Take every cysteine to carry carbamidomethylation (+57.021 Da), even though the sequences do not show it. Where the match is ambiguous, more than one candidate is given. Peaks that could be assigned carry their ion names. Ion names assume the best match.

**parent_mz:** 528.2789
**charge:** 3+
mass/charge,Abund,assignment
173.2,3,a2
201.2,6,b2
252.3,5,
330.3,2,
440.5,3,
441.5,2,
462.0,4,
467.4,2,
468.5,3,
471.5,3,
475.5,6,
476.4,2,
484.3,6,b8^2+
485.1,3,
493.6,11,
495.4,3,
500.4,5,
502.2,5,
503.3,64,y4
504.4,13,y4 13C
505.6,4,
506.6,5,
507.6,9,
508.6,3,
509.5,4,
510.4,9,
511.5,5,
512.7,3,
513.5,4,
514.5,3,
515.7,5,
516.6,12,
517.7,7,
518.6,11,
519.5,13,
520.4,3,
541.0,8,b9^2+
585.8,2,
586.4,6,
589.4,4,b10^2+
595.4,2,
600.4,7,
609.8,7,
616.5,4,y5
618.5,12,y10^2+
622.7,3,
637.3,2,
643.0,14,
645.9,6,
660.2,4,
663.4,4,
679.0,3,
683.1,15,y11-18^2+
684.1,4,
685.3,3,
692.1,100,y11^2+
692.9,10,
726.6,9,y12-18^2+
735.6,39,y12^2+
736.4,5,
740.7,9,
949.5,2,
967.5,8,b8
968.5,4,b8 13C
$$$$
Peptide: ISFFKENTLPVCK
Certainty: very high
Other possibilities: none
Modified residues: only the fixed ones
Formula: C73H115N17O20S
Calculated monoisotopic mass: 1581.8225 Da
Precursor error: -4.8 ppm
Cleavages seen: 6 of 12
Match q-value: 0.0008
Precursor neutral mass: 1581.815 Da
Order not fixed by the main ion series: F4-T8, V11-K13

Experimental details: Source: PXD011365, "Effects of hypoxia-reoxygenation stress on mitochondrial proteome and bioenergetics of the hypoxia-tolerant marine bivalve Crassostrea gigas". This one is from Magallana gigas. Experimental condition: material: gill mitochondria; extract: phosphoprotein-enriched mitochondrial proteins. Protein cleavage by trypsin. Fragment m/z values are accurate only to about 0.5.